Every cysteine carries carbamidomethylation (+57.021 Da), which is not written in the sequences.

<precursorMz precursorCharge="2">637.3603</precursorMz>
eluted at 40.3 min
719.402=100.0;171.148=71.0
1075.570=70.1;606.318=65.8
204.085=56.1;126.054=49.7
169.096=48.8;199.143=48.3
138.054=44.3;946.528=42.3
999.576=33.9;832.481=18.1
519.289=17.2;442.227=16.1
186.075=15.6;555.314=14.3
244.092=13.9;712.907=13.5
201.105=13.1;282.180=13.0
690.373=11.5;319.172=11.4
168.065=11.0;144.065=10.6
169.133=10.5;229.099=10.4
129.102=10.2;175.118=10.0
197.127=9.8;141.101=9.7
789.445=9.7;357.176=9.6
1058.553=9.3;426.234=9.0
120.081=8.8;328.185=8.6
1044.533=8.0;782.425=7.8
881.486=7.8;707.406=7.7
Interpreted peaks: y7 719.402 | a2 171.148 | y10 1075.570 | y6 606.318 | b2 199.143 | y9 946.528 | y8 832.481 | y5 519.289 | b4 442.227 | b5 555.314 | int(EN) 244.092 | y3 319.172 | y1 175.118 | int(ENI) 357.176 | y10-NH3 1058.553 | b3 328.185
Leading candidate: VVENILSTVGSR, very strong
Modified residues: none | Formula: C54H96N16O19 | Theoretical neutral mass: 1272.7038 Da | Intensity explained: 55% | Source protein: UBA domain-containing protein (CELE_F49C12.9, P90879) | Location: 177-188 | Protein's organism: Caenorhabditis elegans

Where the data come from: Organism: Caenorhabditis elegans. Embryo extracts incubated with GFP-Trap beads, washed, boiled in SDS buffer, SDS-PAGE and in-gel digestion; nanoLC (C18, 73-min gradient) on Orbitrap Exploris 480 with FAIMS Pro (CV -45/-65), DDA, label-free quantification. The protease here was trypsin. Instrument = Orbitrap Exploris 480; fragmentation = HCD.